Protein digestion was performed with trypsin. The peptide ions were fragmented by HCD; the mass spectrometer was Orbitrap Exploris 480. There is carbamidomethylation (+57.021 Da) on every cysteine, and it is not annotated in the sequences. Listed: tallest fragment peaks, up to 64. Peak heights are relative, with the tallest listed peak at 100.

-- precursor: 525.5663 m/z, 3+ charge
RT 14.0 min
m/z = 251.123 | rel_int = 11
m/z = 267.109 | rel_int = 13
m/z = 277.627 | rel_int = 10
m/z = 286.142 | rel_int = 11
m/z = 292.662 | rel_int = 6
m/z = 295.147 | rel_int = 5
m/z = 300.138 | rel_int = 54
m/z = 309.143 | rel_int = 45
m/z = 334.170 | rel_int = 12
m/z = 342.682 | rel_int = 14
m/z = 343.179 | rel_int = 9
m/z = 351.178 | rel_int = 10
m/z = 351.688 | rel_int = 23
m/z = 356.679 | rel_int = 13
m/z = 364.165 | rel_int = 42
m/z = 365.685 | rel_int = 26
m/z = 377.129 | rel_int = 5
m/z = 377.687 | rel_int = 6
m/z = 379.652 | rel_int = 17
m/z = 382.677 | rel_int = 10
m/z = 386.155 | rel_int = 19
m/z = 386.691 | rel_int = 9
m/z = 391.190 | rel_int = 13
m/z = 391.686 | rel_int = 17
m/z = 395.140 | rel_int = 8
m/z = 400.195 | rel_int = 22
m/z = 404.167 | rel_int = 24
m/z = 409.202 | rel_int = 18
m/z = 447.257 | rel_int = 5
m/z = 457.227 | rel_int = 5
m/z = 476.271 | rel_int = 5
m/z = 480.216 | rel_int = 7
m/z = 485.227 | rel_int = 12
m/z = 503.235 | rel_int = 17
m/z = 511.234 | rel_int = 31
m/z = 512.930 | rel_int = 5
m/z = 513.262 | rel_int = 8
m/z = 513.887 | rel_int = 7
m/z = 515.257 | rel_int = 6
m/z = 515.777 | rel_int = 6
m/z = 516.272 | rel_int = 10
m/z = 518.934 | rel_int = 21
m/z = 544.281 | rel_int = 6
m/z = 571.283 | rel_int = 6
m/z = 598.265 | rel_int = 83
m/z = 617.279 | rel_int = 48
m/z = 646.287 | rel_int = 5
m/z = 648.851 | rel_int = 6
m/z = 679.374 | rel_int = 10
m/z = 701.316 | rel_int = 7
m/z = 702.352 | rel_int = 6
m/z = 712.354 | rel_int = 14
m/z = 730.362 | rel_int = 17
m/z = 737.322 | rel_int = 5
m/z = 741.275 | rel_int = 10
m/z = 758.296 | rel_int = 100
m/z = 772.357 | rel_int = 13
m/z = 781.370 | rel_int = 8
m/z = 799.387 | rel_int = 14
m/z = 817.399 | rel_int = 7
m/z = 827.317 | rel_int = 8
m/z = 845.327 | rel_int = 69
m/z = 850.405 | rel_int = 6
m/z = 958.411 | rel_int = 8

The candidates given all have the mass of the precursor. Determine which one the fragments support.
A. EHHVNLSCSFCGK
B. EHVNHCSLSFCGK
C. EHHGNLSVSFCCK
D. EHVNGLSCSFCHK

A, that is, EHHVNLSCSFCGK. Matched fragment ions of the b and y series: 16 for A, 8 for B, 2 for C and 2 for D.

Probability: 99%
Assignments: y6 (758.296), y5 (598.265), y7 (845.327), b5-H2O^2 (300.138), b5 (617.279), b5^2 (309.143), y3 (364.165), y4 (511.234), b6^2 (365.685), b3 (404.167), b7-H2O^2 (400.195), b3-H2O (386.155), b7^2 (409.202), y6^2 (379.652), b6 (730.362), b4 (503.235), b7-H2O (799.387), b6-H2O (712.354), b6-H2O^2 (356.679), b2 (267.109), b4-H2O (485.227), y6-NH3 (741.275), int(HVN) (351.178), y7-H2O (827.317), int(CSF) (395.140), y8 (958.411), b8-H2O^2 (480.216), b7 (817.399), int(CSF-H2O) (377.129), y11-NH3^2 (646.287)